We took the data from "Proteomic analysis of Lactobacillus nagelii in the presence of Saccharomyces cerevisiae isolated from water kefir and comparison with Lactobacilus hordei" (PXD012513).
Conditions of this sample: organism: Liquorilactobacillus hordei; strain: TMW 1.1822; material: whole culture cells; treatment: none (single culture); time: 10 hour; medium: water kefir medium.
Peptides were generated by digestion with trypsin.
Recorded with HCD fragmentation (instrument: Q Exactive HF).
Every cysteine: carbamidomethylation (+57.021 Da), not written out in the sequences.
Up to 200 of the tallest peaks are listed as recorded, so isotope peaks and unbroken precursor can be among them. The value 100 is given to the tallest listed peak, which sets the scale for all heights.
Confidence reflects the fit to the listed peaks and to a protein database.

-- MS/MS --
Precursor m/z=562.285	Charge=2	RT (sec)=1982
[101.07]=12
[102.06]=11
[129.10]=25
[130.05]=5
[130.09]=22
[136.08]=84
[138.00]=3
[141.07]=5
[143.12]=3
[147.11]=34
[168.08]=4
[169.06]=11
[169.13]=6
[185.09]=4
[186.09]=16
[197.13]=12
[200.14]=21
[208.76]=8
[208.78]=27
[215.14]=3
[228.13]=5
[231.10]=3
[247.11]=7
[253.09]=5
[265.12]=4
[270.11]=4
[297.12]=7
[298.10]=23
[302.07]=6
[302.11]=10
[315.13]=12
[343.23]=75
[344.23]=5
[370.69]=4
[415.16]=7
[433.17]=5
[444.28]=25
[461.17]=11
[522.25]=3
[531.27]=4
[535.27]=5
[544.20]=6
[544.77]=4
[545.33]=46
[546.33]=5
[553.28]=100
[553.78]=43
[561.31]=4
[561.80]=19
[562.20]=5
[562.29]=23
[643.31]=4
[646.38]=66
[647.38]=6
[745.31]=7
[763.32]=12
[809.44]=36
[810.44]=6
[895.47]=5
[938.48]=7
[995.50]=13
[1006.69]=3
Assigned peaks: 147.11: y1, 343.23: y3, 444.28: y4, 545.33: y5, 646.38: y6, 809.44: y7, 938.48: y8, 995.50: y9, 186.09: b2, 315.13: b3, 129.10: y1-H2O, 130.09: y1-NH3, 168.08: b2-H2O, 169.06: b2-NH3, 297.12: b3-H2O, 298.10: b3-NH3, 461.17: b4-NH3, 763.32: b7-H2O, 101.07: a1, 553.28: p-H2O++, 169.13: PV-CO internal, 197.13: PV internal, 247.11: YT-H2O internal, 265.12: YT internal, 102.06: imm(E), 136.08: imm(Y), 344.23: y3 13C, 546.33: y5 13C, 553.78: p-H2O++ 13C, 647.38: y6 13C, 810.44: y7 13C
What it could be:
- QGEYTTTPVK [firm]
Modifications: none; Chemical formula: C49H78N12O18; Theoretical neutral mass: 1122.5557 Da; Share of listed intensity explained: 77%; Cleavages seen: 8 of 9; Source protein: Foldase protein PrsA (prsA, A0A3S6QQ58); Organism: Liquorilactobacillus hordei; Order taken from the database: P8-V9